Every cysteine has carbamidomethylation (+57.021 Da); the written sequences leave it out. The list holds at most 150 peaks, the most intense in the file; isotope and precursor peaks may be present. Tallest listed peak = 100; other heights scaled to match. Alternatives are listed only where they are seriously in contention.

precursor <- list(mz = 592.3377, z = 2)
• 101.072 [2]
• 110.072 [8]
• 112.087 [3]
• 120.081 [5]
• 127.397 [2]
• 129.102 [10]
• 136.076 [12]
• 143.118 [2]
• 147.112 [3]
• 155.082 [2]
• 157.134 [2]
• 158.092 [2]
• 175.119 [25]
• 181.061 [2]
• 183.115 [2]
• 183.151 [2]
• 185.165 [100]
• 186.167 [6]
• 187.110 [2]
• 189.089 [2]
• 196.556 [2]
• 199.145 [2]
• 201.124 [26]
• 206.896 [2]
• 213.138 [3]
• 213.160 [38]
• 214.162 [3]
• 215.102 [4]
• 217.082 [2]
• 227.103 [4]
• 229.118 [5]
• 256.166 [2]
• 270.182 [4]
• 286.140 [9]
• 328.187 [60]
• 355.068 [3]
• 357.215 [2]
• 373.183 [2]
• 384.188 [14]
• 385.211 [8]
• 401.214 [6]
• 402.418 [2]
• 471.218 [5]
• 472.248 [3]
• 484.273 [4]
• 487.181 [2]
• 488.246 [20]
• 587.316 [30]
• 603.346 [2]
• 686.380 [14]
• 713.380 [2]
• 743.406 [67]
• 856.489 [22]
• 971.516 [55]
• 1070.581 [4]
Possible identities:
#1 LVDIGVVSPER (prob. 99%)
Elemental formula: C52H90N14O17; Calculated monoisotopic mass: 1182.6608 Da; Precursor error: +0.0 ppm; Intensity explained: 86%; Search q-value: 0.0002; Measured neutral mass: 1182.661 Da; Residues the ladder does not order: P9-E10
Peak annotations: 112.087 imm R-NH3 | 158.092 y1-NH3 | 175.119 y1 | 185.165 a2 | 186.167 a2 M+1 | 187.110 int(VS) | 199.145 int(VV) | 201.124 int(DI-CO) | 213.160 b2 | 214.162 b2 M+1 | 215.102 int(VD) | 227.103 int(PE) | 229.118 int(DI) | 256.166 int(GVV) | 270.182 int(IGV) | 286.140 int(DIG) | 328.187 b3 | 384.188 y3-NH3 | 385.211 int(VDIG) | 401.214 y3 | 471.218 y4-NH3 | 488.246 y4 | 587.316 y5 | 686.380 y6 | 743.406 y7 | 856.489 y8 | 971.516 y9 | 1070.581 y10

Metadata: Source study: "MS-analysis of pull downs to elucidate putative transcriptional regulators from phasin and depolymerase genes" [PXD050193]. Derived from Cupriavidus necator H16. Experimental condition: strain: Re2058/pCB113 (derived from H16); material: promoter pull-down eluate from crude protein extract; medium: mineral salts medium with canola oil and urea; treatment: promoter DNA pull-down. The proteins were cleaved with trypsin. The peptides were measured on Q Exactive HF. The software merged each recognised isotope cluster into one peak at charge 1.